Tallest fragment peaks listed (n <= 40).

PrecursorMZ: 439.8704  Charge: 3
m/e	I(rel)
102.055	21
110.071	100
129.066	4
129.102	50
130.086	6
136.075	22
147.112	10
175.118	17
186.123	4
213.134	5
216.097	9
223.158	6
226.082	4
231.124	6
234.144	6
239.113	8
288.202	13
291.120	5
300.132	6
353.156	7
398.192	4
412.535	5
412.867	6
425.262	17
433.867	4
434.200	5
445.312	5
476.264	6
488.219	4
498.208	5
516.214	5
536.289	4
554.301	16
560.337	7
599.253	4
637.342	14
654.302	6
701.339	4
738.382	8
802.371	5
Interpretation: HTNYTM[+15.9949]EHIR
Posterior probability: 99%
Other candidates: nothing close
PTMs: oxidation on M6; Bonds covered: 8 of 9; Neutral mass: 1316.589 Da; Order not shown by the fragments: H1-T2
Interpreted peaks:
ion	m/z
E immonium	102.055
H immonium	110.071
Y immonium	136.075
y1	175.118
y3^2	213.134
internal-TN	216.097
b2	239.113
y2	288.202
b5-18^2	300.132
b3	353.156
y3	425.262
prec-18^3	433.867
prec-17^3	434.200
b4-18	498.208
b4	516.214
y4-18	536.289
y4	554.301
b5-18	599.253
y5-64	637.342
y5	701.339
y6-64	738.382

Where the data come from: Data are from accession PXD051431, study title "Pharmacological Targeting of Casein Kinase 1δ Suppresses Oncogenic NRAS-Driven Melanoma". Species sampled: Homo sapiens. Recorded for this sample: material: cells; treatment: bait: FLAG-S-USP46; extract: tandem affinity purification (anti-FLAG then S-protein). Proteolytic enzyme: trypsin. MS instrument: Q Exactive | fragmentation: HCD.